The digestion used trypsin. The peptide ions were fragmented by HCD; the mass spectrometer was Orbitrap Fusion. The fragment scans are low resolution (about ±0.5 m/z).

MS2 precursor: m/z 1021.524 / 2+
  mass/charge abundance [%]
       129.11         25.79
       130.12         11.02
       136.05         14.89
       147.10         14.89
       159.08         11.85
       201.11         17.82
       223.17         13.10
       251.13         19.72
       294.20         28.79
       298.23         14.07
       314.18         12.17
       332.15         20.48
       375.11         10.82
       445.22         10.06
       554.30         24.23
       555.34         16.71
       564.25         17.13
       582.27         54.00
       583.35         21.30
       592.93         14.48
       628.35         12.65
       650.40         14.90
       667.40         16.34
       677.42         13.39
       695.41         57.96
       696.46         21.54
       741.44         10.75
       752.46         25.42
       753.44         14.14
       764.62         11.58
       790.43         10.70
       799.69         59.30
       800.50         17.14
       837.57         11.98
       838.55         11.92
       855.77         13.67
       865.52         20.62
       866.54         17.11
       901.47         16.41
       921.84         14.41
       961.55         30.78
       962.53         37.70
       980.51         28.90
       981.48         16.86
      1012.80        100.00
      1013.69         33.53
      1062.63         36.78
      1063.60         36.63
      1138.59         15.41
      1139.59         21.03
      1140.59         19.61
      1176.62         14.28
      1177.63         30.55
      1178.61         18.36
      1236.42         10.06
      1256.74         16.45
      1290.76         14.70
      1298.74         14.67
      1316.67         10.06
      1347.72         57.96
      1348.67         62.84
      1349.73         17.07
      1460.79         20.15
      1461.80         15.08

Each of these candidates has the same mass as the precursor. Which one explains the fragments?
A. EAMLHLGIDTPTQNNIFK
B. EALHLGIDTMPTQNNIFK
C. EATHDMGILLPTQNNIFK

Final answer: A, EAMLHLGIDTPTQNNIFK. The number of matched b and y ions is 19 for A, 8 for B and 9 for C.

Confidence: 0.99
Fragment annotation:
1012.80 precursor-H2O 2+
799.69 y14 2+
695.41 b6
1347.72 y12
582.27 b5
962.53 b9-H2O
1062.63 y9
961.55 y8
1177.63 y10
980.51 b9
294.20 y2
129.11 y1-H2O
752.46 b7
554.30 a5
696.46 b6 iso1
583.35 b5 iso1
865.52 b8
332.15 b3
1460.79 y13
201.11 b2
564.25 b5-H2O
981.48 b9 iso1
667.40 a6
1461.80 y13 iso1
147.10 y1
1290.76 y11
753.44 b7 iso1
677.42 b6-H2O
314.18 b3-H2O
837.57 a8
445.22 b4